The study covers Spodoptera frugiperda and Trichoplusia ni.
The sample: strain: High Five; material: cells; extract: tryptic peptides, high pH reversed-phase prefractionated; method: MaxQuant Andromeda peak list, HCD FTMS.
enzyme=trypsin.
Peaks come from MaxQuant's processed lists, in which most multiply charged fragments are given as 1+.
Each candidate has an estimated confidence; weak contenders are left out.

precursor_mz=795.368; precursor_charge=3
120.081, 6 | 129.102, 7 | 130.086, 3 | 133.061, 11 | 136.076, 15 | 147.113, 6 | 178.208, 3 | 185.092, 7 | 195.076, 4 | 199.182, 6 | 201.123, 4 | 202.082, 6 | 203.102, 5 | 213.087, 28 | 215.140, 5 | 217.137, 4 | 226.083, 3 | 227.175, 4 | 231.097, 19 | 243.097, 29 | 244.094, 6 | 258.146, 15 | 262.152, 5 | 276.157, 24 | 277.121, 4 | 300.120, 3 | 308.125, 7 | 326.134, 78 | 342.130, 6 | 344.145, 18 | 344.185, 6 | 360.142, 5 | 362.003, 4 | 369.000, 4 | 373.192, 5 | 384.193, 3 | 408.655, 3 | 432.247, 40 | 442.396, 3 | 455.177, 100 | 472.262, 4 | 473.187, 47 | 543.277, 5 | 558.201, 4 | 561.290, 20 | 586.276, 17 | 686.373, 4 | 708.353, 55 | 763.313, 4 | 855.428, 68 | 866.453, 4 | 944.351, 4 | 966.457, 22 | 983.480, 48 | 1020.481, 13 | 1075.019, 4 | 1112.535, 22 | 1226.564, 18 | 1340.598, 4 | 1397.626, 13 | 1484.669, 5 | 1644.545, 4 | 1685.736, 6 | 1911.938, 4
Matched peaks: 147.113: y1 +K, 276.157: y2 +E, 432.247: y4 +GV, 561.290: y5 +E, 708.353: y6 +F, 855.428: y7 +F, 983.480: y8 +Q, 1112.535: y9 +E, 1226.564: y10 +N, 1340.598: y11 +N, 1397.626: y12 +G, 1484.669: y13 +S, 1685.736: y15 +SN, 1911.938: y17 +II, 243.097: b2 +[+42.0106]-AE, 344.145: b3 +T, 473.187: b4 +E, 586.276: b5 +I, 129.102: y1-H2O, 130.086: y1-NH3, 258.146: y2-H2O, 543.277: y5-H2O, 966.457: y8-NH3, 326.134: b3-H2O, 455.177: b4-H2O, 199.182: int(II-CO), 201.123: int(IS), 202.082: int(SN), 203.102: int(ET-CO), 213.087: int(ET-H2O), 226.083: int(NE-H2O), 227.175: int(II), 231.097: int(ET), 244.094: int(NE), 342.130: int(ETE-H2O), 360.142: int(ETE), 120.081: imm. F
Peptide matches:
  [+42.0106]-AETEIISNSGNNEQFFEGVEK, almost certain
PTMs: acetylation on the N-terminus
Monoisotopic mass: 2383.0816 Da
Neutral mass: 2383.082 Da